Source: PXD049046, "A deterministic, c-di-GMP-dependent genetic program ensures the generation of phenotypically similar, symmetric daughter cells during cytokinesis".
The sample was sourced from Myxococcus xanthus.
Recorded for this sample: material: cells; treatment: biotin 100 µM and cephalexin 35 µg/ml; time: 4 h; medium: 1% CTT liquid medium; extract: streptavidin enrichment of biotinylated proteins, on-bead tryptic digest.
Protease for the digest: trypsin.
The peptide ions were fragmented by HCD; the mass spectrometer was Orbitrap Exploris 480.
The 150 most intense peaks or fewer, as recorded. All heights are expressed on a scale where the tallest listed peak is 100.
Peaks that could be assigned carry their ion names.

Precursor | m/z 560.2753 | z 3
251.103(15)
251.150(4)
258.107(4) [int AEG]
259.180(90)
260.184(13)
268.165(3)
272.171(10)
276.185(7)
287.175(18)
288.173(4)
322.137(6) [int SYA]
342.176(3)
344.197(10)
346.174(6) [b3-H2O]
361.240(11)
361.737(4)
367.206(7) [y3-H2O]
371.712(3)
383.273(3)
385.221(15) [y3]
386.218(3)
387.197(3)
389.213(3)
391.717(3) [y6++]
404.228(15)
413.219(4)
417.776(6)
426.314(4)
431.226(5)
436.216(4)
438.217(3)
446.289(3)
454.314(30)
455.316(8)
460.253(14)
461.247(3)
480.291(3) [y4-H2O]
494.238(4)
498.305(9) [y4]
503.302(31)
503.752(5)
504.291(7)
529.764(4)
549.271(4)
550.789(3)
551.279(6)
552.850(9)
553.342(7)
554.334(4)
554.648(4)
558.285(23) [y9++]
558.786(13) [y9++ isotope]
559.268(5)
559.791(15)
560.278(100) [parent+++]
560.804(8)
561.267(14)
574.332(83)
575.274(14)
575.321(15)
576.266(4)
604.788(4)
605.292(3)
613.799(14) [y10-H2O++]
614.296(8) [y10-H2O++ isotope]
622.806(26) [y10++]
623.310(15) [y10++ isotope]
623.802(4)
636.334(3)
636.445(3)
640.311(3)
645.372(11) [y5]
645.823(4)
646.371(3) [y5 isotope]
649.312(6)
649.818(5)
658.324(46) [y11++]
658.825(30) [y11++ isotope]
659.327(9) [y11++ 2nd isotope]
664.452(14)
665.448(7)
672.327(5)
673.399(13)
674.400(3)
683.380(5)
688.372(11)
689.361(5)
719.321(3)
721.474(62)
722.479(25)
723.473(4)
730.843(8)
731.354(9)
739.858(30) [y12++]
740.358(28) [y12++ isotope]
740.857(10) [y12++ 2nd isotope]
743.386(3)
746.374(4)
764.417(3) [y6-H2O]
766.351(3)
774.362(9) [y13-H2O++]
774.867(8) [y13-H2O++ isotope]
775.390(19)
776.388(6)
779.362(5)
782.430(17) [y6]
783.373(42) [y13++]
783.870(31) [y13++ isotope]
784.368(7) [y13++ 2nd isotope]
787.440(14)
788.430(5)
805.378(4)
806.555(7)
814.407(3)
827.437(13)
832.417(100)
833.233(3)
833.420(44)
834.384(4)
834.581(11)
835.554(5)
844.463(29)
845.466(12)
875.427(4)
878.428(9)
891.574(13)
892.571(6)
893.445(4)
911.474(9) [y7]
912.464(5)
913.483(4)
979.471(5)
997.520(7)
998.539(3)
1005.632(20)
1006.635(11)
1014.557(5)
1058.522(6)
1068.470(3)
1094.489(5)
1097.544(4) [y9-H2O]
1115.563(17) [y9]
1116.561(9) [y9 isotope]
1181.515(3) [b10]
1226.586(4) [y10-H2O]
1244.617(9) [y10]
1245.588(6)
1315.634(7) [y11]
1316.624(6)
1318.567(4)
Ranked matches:
- LSYAEGFEHFLHTK: 90%
Modifications: none; Explained intensity: 34%; Neutral mass: 1677.804 Da; Order taken from the database: G6-F7, H12-K14
Apparently also in the isolation window: RLLAPLGLGNVAVQTR/3 at m/z 560.01, with 404.23 y3, 454.31 b4, 574.33 y5, 664.45 b6, 673.40 y6, 721.47 b7, 787.44 y7, 844.46 y8, 891.57 b9